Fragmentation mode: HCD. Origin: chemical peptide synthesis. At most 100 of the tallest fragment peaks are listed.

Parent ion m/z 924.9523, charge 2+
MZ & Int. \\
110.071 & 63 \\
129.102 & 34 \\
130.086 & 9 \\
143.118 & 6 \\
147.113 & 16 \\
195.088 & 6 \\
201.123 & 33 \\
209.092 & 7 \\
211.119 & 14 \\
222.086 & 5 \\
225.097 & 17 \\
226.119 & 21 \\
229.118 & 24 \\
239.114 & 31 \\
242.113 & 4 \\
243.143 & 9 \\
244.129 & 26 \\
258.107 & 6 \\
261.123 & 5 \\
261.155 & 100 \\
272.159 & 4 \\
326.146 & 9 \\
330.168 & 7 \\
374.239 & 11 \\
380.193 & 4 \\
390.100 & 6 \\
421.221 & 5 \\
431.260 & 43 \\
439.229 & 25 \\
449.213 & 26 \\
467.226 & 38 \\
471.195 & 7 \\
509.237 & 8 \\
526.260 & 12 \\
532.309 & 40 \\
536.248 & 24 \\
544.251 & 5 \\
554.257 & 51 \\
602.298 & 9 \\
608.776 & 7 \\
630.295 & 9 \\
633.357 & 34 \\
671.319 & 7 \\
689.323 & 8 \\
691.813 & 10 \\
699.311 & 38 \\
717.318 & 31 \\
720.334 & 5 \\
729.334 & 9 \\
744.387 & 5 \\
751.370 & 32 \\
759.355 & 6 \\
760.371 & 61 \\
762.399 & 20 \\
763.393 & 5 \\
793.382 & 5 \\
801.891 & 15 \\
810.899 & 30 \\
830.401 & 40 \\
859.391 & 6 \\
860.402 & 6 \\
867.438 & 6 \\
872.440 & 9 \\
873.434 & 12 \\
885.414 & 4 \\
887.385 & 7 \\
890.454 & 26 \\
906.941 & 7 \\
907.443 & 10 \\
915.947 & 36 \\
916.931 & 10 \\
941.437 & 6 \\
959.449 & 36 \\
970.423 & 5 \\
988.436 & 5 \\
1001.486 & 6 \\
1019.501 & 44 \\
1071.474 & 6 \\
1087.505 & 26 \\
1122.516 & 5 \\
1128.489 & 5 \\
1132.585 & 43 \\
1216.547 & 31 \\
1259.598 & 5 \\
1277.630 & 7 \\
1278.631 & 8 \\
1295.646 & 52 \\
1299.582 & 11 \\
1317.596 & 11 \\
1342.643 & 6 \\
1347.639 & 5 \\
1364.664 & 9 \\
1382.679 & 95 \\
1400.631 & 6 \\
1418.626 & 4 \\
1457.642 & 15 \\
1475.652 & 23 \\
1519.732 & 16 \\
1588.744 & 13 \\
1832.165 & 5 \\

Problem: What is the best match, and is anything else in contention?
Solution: DITHSYLEQETTGINK
Estimated probability: 99%

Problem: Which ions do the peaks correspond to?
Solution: {"imm H": 110.07, "y1-H2O": 129.10, "y1-NH3": 130.09, "y1": 147.11, "a2": 201.12, "TH-CO internal": 211.12, "HS internal": 225.10, "b2": 229.12, "TH internal": 239.11, "y2-H2O": 243.14, "y2-NH3": 244.13, "EQ internal": 258.11, "y2": 261.16, "TGI internal": 272.16, "THS internal": 326.15, "b3": 330.17, "y3": 374.24, "y4": 431.26, "a4": 439.23, "b4-H2O": 449.21, "b4": 467.23, "a5": 526.26, "y5": 532.31, "b5-H2O": 536.25, "b9++": 544.25, "b5": 554.26, "b10++": 608.78, "y6": 633.36, "a6": 689.32, "b6-H2O": 699.31, "b6": 717.32, "b13-H2O++": 729.33, "y7-H2O": 744.39, "y13-H2O++": 751.37, "y13++": 760.37, "y7": 762.40, "y14-H2O++": 801.89, "y14++": 810.90, "b7": 830.40, "y15++": 867.44, "y8-H2O": 872.44, "y8-NH3": 873.43, "y8": 890.45, "prec-H2O++": 915.95, "b8-H2O": 941.44, "b8": 959.45, "y9-H2O": 1001.49, "y9": 1019.50, "b9": 1087.51, "y10": 1132.59, "b10": 1216.55, "y11-H2O": 1277.63, "y11-NH3": 1278.63, "y11": 1295.65, "b11-H2O": 1299.58, "b11": 1317.60, "y12-H2O": 1364.66, "y12": 1382.68, "b12-H2O": 1400.63, "b13-H2O": 1457.64, "b13": 1475.65, "y13": 1519.73, "b14": 1588.74}

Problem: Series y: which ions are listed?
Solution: y1, y2, y3, y4, y5, y6, y7, y8, y9, y10, y11, y12, y13, y14 and y15.

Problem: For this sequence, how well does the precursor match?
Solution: The computed m/z is 924.9523; the error is therefore 0.0 ppm.

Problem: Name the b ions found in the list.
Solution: b2, b3, b4, b5, b6, b7, b8, b9, b10, b11, b13 and b14.